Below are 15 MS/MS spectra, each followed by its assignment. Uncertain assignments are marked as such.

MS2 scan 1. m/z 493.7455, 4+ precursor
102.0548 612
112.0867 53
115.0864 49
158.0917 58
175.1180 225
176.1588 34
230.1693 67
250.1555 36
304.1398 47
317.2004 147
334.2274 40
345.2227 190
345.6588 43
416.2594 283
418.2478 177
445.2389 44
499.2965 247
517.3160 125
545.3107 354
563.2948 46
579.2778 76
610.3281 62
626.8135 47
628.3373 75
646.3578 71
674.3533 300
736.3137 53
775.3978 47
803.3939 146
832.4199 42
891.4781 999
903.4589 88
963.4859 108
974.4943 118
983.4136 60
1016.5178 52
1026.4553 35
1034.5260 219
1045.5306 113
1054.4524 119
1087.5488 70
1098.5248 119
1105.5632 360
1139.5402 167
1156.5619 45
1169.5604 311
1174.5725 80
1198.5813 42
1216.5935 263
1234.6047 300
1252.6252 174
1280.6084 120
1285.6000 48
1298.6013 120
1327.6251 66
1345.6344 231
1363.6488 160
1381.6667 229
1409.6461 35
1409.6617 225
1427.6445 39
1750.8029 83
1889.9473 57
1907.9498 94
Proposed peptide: none found

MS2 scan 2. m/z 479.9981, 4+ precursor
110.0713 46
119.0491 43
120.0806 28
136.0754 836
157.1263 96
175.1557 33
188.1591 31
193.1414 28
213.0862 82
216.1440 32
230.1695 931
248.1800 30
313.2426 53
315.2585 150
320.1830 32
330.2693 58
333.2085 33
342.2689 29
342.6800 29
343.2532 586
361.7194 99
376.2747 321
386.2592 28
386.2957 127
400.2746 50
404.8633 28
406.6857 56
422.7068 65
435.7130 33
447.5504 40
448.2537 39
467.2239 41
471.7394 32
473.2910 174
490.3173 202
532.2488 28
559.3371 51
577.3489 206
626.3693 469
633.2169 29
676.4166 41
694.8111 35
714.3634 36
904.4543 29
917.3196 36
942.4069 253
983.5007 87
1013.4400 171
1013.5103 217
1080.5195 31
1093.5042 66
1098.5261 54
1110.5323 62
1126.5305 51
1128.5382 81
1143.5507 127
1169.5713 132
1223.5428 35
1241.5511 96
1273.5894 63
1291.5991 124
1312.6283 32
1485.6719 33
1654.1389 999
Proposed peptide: (+229.16)-LAPDYDALDVSNK(+229.16), carrying a calcium ion in place of two protons (+37.947 Da) at an undetermined site
Conf.: 0.90
From protein: Large ribosomal subunit protein uL23 N-terminal domain-containing protein (NEMVEDRAFT_v1g160446, A7RM97)
Fragment assignments:
136.0754  immonium Y
213.0862  PD internal
230.1695  tag ion
315.2585  a1
343.2532  b1
376.2747  y1
386.2957  a2
406.6857  y5-NH3++
471.7394  y6++
473.2910  y2-NH3
490.3173  y2
559.3371  y3-H2O
577.3489  y3
626.3693  b4
676.4166  y4
694.8111  y10-H2O++
904.4543  b6
1013.5103  y7
1110.5323  y8-H2O
1128.5382  y8
1223.5428  b9-H2O
1241.5511  b9
1273.5894  y9-H2O
1291.5991  y9
1485.6719  y11-H2O

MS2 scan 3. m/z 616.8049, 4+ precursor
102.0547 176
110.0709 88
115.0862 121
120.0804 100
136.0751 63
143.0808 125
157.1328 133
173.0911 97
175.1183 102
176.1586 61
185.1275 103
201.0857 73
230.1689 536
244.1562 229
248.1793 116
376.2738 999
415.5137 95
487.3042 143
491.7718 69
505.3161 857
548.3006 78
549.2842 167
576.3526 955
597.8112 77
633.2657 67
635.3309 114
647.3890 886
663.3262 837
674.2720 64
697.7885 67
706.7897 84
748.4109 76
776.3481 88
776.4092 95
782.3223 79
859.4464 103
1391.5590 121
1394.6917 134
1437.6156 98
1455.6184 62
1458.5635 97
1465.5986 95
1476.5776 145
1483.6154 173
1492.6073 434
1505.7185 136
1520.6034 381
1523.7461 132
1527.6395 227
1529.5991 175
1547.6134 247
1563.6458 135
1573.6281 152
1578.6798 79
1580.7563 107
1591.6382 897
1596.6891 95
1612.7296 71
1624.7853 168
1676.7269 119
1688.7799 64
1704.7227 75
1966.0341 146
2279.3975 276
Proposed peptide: (+229.16)-FDGNITEAEM(+15.99)EAILAAEK(+229.16) with a calcium ion in place of two protons (+37.947 Da) (unlocalised)
Conf.: 0.90
From protein: Integrin alpha-2 domain-containing protein (NEMVEDRAFT_v1g238305, A7RHH6)
Fragment assignments:
102.0547  immonium E
115.0862  AA-CO internal
120.0804  immonium F
143.0808  AA internal
157.1328  AI-CO internal
173.0911  EA-CO internal
185.1275  AI internal
201.0857  EA internal
230.1689  tag ion
244.1562  y2-H2O++
376.2738  y1
487.3042  y2-H2O
505.3161  y2
549.2842  b3
576.3526  y3
635.3309  a4
647.3890  y4
663.3262  b4
748.4109  a5
776.4092  b5
859.4464  b6-H2O
1391.5590  b10
1394.6917  y11-CH4SO
1492.6073  a11
1520.6034  b11
1523.7461  y12-CH4SO
1527.6395  b12-CH4SO
1563.6458  a12
1573.6281  b12-H2O
1591.6382  b12
1624.7853  y13-CH4SO
1676.7269  a13
1688.7799  y13
1704.7227  b13

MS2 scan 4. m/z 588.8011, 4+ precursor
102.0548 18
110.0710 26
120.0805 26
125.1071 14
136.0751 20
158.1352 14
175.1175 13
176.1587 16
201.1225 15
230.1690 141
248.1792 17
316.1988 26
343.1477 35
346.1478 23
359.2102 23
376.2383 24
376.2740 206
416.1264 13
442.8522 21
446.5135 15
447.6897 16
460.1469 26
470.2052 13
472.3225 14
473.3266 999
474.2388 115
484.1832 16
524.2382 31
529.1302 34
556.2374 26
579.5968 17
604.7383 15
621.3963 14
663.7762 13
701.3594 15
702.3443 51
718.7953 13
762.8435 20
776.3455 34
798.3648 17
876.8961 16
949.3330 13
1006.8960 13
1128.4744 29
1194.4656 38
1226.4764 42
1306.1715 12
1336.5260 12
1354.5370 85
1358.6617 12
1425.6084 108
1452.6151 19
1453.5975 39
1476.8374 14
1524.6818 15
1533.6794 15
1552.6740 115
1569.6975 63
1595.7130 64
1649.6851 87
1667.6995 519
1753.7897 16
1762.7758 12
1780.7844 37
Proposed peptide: unassigned

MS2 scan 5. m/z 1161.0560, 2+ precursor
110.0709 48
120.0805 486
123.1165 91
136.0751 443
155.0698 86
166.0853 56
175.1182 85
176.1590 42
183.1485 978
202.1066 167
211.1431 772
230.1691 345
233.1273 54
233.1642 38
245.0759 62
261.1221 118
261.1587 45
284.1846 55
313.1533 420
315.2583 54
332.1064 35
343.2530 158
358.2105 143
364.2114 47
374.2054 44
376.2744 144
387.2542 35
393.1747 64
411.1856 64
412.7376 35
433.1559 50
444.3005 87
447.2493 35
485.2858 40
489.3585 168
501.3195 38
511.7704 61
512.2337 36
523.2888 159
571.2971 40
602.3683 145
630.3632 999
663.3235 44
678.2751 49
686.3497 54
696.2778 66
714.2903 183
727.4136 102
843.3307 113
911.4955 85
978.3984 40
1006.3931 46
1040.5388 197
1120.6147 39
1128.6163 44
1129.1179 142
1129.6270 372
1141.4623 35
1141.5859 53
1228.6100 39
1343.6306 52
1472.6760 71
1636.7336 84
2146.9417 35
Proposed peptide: (+229.16)-ITGEPPSETSDEYYPIFF
Conf.: 0.99
Chemical formula: C106[13C]4H154N19[15N]O35
Calculated monoisotopic mass: 2320.0990 Da
From protein: ELMO domain-containing protein (NEMVEDRAFT_v1g171873, A7SLG8)
Peptide ends: one end was not made by the enzyme
Fragment assignments:
120.0805  immonium F
136.0751  immonium Y
166.0853  y1
230.1691  tag ion
313.1533  y2
315.2583  a1
332.1064  SDE internal
343.2530  b1
358.2105  PIF internal
374.2054  YPI internal
411.1856  EPPS internal
433.1559  ETSD internal
444.3005  b2
501.3195  b3
512.2337  PPSET internal
523.2888  y4
602.3683  a4
630.3632  b4
686.3497  y5
727.4136  b5
911.4955  b7
1040.5388  b8
1141.5859  b9
1228.6100  b10
1343.6306  b11
1472.6760  b12

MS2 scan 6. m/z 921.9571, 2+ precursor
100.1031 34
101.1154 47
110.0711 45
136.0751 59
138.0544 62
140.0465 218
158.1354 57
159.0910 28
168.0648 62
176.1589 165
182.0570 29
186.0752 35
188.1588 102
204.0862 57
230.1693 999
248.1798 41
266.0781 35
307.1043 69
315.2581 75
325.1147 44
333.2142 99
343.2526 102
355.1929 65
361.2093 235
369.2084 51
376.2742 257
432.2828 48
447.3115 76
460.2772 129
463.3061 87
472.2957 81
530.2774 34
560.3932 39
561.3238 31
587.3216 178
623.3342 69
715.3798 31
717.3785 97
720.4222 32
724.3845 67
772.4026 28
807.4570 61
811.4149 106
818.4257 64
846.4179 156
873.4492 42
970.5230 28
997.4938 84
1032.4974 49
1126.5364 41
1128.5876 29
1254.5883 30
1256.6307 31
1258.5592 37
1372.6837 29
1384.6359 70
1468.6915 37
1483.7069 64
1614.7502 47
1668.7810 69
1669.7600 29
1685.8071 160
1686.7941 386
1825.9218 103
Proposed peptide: (+229.16)-MVEQEWSTC(+57.02)SK(+229.16)
Conf.: 0.99
Chemical formula: C73[13C]8H129N17[15N]2O25S2
Calculated monoisotopic mass: 1841.9058 Da
From protein: Uncharacterized protein (NEMVEDRAFT_v1g208719, A7S971)
Peptide ends: one end was not made by the enzyme
Fragment assignments:
159.0910  immonium W
230.1693  tag ion
333.2142  a1
361.2093  b1
376.2742  y1
432.2828  a2
460.2772  b2
463.3061  y2
561.3238  a3
623.3342  y3
717.3785  b4
724.3845  y4
811.4149  y5
818.4257  a5
846.4179  b5
997.4938  y6
1032.4974  b6
1126.5364  y7
1254.5883  y8

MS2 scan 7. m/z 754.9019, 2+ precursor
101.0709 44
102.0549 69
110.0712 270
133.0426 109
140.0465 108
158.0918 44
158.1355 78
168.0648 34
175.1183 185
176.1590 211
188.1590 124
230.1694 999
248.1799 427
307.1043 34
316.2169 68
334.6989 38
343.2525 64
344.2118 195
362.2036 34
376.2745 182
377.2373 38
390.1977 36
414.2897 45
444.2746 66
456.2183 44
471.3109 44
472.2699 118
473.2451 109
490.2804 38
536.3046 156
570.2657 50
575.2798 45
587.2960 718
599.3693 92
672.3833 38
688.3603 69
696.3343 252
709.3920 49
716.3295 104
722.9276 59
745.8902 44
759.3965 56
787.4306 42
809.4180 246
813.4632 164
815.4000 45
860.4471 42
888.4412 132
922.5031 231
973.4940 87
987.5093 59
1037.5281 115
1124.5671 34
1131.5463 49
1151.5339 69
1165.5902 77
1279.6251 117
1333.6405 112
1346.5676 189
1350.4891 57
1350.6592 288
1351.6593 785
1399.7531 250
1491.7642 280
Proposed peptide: (+229.16)-NQDILC(+57.02)C(+57.02)K(+229.16)
Conf.: 0.99
Chemical formula: C57[13C]8H111N15[15N]2O19S2
Calculated monoisotopic mass: 1507.7893 Da
From protein: Kazal-like domain-containing protein (NEMVEDRAFT_v1g183284, A7RY27)
Peptide ends: one end was not made by the enzyme
Fragment assignments:
101.0709  immonium Q
133.0426  immonium C(cam)
230.1694  tag ion
316.2169  a1
344.2118  b1
376.2745  y1
444.2746  a2
472.2699  b2
536.3046  y2
570.2657  b3-NH3
587.2960  b3
696.3343  y3
745.8902  precursor-H2O++
809.4180  y4
813.4632  b5
922.5031  y5
973.4940  b6
1037.5281  y6
1165.5902  y7

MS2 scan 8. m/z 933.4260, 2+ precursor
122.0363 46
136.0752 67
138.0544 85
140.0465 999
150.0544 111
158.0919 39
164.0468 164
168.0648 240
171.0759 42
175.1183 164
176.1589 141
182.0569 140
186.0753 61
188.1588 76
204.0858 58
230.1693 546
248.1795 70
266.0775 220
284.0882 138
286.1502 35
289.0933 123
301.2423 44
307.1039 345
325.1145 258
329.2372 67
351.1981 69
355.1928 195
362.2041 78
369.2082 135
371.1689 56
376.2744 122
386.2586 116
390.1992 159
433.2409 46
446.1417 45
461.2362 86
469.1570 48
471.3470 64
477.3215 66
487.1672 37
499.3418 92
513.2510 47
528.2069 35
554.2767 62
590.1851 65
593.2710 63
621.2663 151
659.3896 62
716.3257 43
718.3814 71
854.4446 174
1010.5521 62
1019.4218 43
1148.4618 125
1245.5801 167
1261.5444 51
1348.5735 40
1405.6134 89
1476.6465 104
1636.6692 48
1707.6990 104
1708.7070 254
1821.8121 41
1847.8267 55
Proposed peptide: (+229.16)-C(+57.02)AC(+57.02)PN(-17.03)GFELSTNQR
Conf.: 0.70
Fragment assignments:
158.0919  y1-NH3
175.1183  y1
230.1693  tag ion
286.1502  y2-NH3
362.2041  a1
390.1992  b1
433.2409  a2
461.2362  b2
593.2710  a3
621.2663  b3
718.3814  y6
1019.4218  b7
1148.4618  b8
1245.5801  y11
1261.5444  b9
1348.5735  b10
1405.6134  y12
1476.6465  y13

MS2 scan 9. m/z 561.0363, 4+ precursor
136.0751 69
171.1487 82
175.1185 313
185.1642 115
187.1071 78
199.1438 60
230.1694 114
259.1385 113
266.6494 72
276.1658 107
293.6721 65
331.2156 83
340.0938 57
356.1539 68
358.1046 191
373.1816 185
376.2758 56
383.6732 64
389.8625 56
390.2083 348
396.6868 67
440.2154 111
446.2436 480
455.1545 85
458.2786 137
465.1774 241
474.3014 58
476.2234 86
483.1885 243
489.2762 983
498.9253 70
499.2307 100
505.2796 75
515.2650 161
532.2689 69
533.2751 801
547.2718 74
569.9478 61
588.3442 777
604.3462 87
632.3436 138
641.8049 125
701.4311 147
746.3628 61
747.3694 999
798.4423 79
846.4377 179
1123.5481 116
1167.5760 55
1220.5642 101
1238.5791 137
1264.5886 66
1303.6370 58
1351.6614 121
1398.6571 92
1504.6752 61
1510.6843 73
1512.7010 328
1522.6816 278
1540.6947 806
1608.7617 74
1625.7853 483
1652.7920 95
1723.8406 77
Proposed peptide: no reliable match

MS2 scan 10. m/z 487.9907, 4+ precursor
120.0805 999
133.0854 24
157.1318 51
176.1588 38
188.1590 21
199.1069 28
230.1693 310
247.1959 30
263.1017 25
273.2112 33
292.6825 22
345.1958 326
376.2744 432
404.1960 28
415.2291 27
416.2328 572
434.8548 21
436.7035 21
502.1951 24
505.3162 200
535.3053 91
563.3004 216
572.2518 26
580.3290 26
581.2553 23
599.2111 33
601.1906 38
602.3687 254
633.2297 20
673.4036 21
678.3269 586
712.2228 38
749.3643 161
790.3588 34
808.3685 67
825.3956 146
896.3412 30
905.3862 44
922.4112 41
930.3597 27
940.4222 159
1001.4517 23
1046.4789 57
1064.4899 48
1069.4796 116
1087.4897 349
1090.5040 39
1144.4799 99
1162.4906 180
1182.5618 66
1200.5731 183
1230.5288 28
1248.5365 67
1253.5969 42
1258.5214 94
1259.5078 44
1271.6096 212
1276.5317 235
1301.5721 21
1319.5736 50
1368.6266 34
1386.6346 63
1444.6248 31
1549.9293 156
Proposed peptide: (+229.16)-DAFDALFDNAPEK(+229.16) plus a calcium ion in place of two protons (+37.947 Da), site not determined
Conf.: 0.90
From protein: Calponin-homology (CH) domain-containing protein (NEMVEDRAFT_v1g207272, A7S5V6)
Fragment assignments:
120.0805  immonium F
230.1693  tag ion
263.1017  FD internal
292.6825  y3-H2O++
345.1958  b1
376.2744  y1
416.2328  b2
505.3162  y2
535.3053  a3
563.3004  b3
602.3687  y3
673.4036  y4
678.3269  b4
749.3643  b5
922.4112  y6-H2O
940.4222  y6
1069.4796  y7-H2O
1087.4897  y7
1144.4799  b8-H2O
1162.4906  b8
1182.5618  y8-H2O
1200.5731  y8
1248.5365  a9
1253.5969  y9-H2O
1258.5214  b9-H2O
1259.5078  b9-NH3
1271.6096  y9
1276.5317  b9
1368.6266  y10-H2O
1386.6346  y10
1444.6248  b11

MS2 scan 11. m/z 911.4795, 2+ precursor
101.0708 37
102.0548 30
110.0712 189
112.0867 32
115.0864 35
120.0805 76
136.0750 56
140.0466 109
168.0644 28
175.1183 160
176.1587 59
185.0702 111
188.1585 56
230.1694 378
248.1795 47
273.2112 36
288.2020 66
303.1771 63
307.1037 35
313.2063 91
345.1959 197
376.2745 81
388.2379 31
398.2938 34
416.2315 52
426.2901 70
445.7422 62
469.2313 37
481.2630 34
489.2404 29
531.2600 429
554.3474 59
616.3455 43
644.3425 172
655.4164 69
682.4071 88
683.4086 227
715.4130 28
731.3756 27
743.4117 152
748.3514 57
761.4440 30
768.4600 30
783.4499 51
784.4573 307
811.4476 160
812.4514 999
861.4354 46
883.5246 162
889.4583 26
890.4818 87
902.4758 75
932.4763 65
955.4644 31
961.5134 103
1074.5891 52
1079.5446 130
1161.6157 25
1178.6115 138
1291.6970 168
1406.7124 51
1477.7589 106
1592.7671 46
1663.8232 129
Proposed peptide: (+229.16)-DADIVFALSATGQ(+0.98)QR
Conf.: 0.90
Other possibilities: (+229.16)-DADIVFALSATGQQ(+0.98)R (0.05)
These differ only in where the modification sits.
Chemical formula: C76[13C]4H129N20[15N]O27
Calculated monoisotopic mass: 1820.9471 Da
From protein: VWFA domain-containing protein (NEMVEDRAFT_v1g207953, A7S7E3)
Fragment assignments (first sequence):
101.0708  immonium Q
112.0867  immonium R-NH3
120.0805  immonium F
175.1183  y1
230.1694  tag ion
303.1771  y2
345.1959  b1
388.2379  a2
416.2315  b2
489.2404  y4
531.2600  b3
616.3455  a4
644.3425  b4
715.4130  a5
743.4117  b5
748.3514  y7
861.4354  y8
890.4818  b6
902.4758  precursor-H2O++
932.4763  y9
961.5134  b7
1074.5891  b8
1079.5446  y10
1178.6115  y11
1291.6970  y12
1406.7124  y13
1477.7589  y14

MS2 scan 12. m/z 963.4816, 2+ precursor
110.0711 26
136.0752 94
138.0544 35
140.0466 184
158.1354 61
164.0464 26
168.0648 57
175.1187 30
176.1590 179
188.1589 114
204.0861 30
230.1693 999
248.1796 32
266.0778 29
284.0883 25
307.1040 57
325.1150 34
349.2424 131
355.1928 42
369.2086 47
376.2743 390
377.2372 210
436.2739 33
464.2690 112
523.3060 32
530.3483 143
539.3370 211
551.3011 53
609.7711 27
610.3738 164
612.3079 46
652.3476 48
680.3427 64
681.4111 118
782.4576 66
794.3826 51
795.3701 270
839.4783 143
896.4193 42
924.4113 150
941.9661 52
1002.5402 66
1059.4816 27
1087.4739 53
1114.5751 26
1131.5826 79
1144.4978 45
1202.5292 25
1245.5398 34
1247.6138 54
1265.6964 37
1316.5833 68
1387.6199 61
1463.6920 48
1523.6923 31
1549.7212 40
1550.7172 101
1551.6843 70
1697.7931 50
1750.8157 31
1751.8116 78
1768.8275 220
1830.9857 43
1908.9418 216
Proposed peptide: (+229.16)-FSSQ(+0.98)DEYGTAAYK(+229.16)
Conf.: 0.99
Chemical formula: C81[13C]8H130N16[15N]2O29
Calculated monoisotopic mass: 1924.9460 Da
Fragment assignments:
136.0752  immonium Y
230.1693  tag ion
349.2424  a1
376.2743  y1
377.2372  b1
436.2739  a2
464.2690  b2
523.3060  a3
539.3370  y2
551.3011  b3
610.3738  y3
652.3476  a4
680.3427  b4
681.4111  y4
782.4576  y5
795.3701  b5
839.4783  y6
896.4193  a6
924.4113  b6
1002.5402  y7
1059.4816  a7
1087.4739  b7
1131.5826  y8
1144.4978  b8
1245.5398  b9
1316.5833  b10
1387.6199  b11
1549.7212  y12

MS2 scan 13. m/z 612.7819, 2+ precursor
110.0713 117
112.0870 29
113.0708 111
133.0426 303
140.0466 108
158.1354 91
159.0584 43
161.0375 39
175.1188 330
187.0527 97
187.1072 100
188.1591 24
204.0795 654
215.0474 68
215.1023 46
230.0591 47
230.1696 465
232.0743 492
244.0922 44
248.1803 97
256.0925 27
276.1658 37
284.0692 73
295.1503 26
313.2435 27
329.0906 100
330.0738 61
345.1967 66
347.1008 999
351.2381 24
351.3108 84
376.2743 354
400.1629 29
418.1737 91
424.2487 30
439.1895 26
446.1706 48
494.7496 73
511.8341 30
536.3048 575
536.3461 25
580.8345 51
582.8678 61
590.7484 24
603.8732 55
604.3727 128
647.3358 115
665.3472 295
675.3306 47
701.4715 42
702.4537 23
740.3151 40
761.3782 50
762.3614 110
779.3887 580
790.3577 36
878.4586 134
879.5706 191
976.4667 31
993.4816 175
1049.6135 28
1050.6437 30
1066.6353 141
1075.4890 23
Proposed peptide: C(+57.02)ADVNEC(+57.02)K(+229.16)
Conf.: 0.99
Chemical formula: C45[13C]4H82N13[15N]O18S2
Calculated monoisotopic mass: 1223.5477 Da
From protein: EGF-like domain-containing protein (NEMVEDRAFT_v1g80370, A7RGE4)
Fragment assignments:
133.0426  a1
187.1072  DV-CO internal
204.0795  a2
215.1023  DV internal
230.1696  tag ion
232.0743  b2
244.0922  NE internal
329.0906  b3-H2O
347.1008  b3
376.2743  y1
418.1737  a4
446.1706  b4
536.3048  y2
647.3358  y3-H2O
665.3472  y3
761.3782  y4-H2O
762.3614  y4-NH3
779.3887  y4
878.4586  y5
976.4667  y6-NH3
993.4816  y6

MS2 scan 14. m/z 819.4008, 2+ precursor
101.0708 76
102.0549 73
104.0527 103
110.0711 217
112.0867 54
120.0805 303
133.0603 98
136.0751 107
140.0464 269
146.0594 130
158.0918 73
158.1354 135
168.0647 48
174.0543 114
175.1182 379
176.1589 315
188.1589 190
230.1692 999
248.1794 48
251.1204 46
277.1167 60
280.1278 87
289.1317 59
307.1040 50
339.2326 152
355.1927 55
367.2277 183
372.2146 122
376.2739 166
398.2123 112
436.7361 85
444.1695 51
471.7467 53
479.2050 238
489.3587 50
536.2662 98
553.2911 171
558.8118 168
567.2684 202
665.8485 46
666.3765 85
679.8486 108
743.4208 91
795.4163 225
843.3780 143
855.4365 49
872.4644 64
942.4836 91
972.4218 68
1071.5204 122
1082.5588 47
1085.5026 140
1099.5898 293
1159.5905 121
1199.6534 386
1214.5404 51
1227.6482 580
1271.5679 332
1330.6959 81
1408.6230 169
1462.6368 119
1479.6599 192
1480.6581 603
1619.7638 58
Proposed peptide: (+229.16)-HGELEFEAW(+3.99)MR
Conf.: 0.90
Chemical formula: C70[13C]4H109N18[15N]O21S
Calculated monoisotopic mass: 1636.7871 Da
From protein: Class II aldolase/adducin N-terminal domain-containing protein (NEMVEDRAFT_v1g99928, A7S0I1)
Fragment assignments:
102.0549  immonium E
104.0527  immonium M
110.0711  immonium H
112.0867  immonium R-NH3
120.0805  immonium F
158.0918  y1-NH3
175.1182  y1
230.1692  tag ion
289.1317  y2-NH3
339.2326  a1
367.2277  b1
398.2123  b5++
471.7467  b6++
479.2050  y3-NH3
536.2662  b7++
553.2911  b3
567.2684  y4
666.3765  b4
795.4163  b5
843.3780  y6
942.4836  b6
972.4218  y7
1071.5204  b7
1085.5026  y8
1214.5404  y9
1271.5679  y10

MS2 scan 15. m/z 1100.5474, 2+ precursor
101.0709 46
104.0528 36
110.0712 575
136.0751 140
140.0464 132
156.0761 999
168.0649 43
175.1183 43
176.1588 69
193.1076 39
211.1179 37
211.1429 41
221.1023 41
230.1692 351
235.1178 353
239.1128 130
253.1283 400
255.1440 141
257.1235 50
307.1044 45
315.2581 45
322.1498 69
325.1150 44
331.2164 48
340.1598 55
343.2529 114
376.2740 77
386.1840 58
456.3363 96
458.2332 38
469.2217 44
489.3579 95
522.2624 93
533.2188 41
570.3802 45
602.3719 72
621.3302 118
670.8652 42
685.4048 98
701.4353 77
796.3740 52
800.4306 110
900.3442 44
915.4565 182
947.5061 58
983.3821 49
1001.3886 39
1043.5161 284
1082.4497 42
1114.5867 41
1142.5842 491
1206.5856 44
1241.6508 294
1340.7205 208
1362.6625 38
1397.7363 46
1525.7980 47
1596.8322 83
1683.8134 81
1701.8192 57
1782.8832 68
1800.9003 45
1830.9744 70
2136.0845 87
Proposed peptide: (+229.16)-LLNDDDQVVVGQAAM(+15.99)MVH
Conf.: 0.98
Chemical formula: C90[13C]4H155N24[15N]O31S2
Calculated monoisotopic mass: 2199.0867 Da
From protein: Armadillo segment polarity protein (NEMVEDRAFT_v1g121854, A7SKL8)
Peptide ends: one end was not made by the enzyme
Fragment assignments:
101.0709  immonium Q
104.0528  immonium M
110.0712  immonium H
156.0761  y1
230.1692  tag ion
255.1440  y2
257.1235  GQA internal
315.2581  a1
343.2529  b1
386.1840  y3
456.3363  b2
469.2217  y4-CH4SO
533.2188  y4
570.3802  b3
685.4048  b4
796.3740  y8-CH4SO
800.4306  b5
915.4565  b6
1043.5161  b7
1114.5867  a8
1142.5842  b8
1241.6508  b9
1340.7205  b10
1397.7363  b11
1525.7980  b12
1596.8322  b13

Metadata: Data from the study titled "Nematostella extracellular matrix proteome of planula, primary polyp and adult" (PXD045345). Sample species: Nematostella vectensis. Proteolysis: trypsin. Note that the instrument was Q Exactive.